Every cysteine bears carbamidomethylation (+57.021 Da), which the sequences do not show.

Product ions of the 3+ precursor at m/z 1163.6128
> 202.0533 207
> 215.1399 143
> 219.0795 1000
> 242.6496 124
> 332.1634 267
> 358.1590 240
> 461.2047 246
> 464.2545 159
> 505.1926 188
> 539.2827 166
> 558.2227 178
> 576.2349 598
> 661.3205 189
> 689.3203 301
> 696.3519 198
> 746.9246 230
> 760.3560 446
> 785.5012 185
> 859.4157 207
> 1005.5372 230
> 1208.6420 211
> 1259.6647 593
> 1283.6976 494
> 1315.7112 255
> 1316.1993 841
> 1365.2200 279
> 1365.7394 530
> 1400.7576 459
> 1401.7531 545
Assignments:
y4 464.25
y9 1005.54
y23++ 1208.64
y25++ 1315.71
y26++ 1365.22
y27++ 1400.76
b2 219.08
b3 332.16
b4 461.20
b5 576.23
b6 689.32
b7 760.36
b8 859.42
y25-CH4SO++ 1283.70
b5-H2O 558.22
b7-CH4SO 696.35
a6 661.32
int. LT 215.14
int. LED 358.16
int. M[Oxidation]LED 505.19
Plausible peptides:
- AM[Oxidation]LEDIAVLTGGQVITEDAGLKLENAKLDM[Oxidation]LGK (prob. 90%)
Modified residues: oxidation on M2 and oxidation on M30
Monoisotopic mass: 3487.8154 Da
Precursor mass error: +0.3 ppm
Intensity explained: 65%
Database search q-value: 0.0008
Observed mass: 3487.817 Da
Order taken from the database: A1-M2, L9-T10, G11-E24, N25-D29, M30-K33

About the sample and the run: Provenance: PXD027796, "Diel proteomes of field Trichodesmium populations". Protease used: trypsin. For these measurements the instrument was Q Exactive HF.